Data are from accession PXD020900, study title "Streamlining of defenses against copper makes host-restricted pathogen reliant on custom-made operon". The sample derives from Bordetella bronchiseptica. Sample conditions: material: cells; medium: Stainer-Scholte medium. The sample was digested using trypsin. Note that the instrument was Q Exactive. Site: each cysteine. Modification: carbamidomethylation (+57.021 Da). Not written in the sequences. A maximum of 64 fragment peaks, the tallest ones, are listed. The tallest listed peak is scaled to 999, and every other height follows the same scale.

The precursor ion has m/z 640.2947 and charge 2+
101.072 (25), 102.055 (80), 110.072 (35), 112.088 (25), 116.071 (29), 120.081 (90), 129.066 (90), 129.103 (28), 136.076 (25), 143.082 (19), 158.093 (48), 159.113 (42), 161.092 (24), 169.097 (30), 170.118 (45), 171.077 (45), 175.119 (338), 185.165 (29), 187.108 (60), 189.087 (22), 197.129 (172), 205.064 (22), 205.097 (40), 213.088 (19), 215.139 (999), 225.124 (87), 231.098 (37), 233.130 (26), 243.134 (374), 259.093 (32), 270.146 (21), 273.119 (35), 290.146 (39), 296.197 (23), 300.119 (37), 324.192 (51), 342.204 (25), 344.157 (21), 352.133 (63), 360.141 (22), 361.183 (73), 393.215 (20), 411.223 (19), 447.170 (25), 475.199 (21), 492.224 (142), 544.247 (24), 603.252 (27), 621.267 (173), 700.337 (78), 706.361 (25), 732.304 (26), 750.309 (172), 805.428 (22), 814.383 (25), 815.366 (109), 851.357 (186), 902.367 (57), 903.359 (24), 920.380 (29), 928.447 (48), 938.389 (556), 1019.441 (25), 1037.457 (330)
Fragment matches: y1 +R 175.12; y2 +D 290.15; y3 +A 361.18; y4 +M 492.22; y5 +E 621.27; y6 +E 750.31; y7 +T 851.36; y8 +S 938.39; y9 +V 1037.46; b2 +EI 243.13; b3 +V 342.20; y1-NH3 158.09; y2-NH3 273.12; y3-NH3 344.16; y4-NH3 475.20; y5-H2O 603.25; y6-H2O 732.30; y8-H2O 920.38; y9-H2O 1019.44; b2-H2O 225.12; b3-H2O 324.19; b4-H2O 411.22; a1 102.06; a2 215.14; int(VS-CO) 159.11; int(ST-CO) 161.09; int(VS-H2O) 169.10; int(ST-H2O) 171.08; int(VS) 187.11; int(ST) 189.09; int(TE-H2O) 213.09; int(TE) 231.10; int(EE) 259.09; int(TEE) 360.14; int(STEE) 447.17; R-NH3 immonium 112.09
Best candidate: EIVSTEEMADR
Probability: 0.99
Elemental formula: C51H86N14O22S; Mass error: -1.0 ppm; Cleavages seen: 9 of 10; Organism: Bordetella bronchiseptica; Neutral mass: 1278.575 Da